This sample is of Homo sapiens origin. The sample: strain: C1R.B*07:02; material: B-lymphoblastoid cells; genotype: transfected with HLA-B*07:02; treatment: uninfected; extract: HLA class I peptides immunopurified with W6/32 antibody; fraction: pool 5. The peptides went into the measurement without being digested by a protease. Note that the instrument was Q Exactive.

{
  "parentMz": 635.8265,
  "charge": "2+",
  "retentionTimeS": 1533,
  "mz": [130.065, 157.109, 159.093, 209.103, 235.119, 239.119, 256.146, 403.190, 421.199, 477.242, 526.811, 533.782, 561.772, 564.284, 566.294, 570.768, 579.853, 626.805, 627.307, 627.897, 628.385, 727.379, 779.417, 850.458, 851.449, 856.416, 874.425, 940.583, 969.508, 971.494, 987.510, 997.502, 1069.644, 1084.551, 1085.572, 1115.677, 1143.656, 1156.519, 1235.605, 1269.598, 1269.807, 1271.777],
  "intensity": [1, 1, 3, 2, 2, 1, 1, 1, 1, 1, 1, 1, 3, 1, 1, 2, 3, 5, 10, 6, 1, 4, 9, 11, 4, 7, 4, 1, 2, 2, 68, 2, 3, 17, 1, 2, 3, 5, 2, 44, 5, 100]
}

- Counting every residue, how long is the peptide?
  It has 11 residues.

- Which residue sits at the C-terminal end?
  Leucine or isoleucine, written L/I.

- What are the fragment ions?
  566.294 = y(5); 779.417 = y(7) +GR; 850.458 = y(8) +A; 987.510 = y(9) +H; 1084.551 = y(10) +P; 421.199 = b(3) +WPH; 969.508 = y(9)-H2O; 533.782 = y(10)-H2O 2+; 403.190 = b(3)-H2O; 856.416 = b(8)-NH3; 561.772 = b(10)-NH3 2+; 256.146 = a(2); 627.307 = parent-NH3 2+; 159.093 = W immonium

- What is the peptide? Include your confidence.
  WPHAGRPAHEL
How sure: confident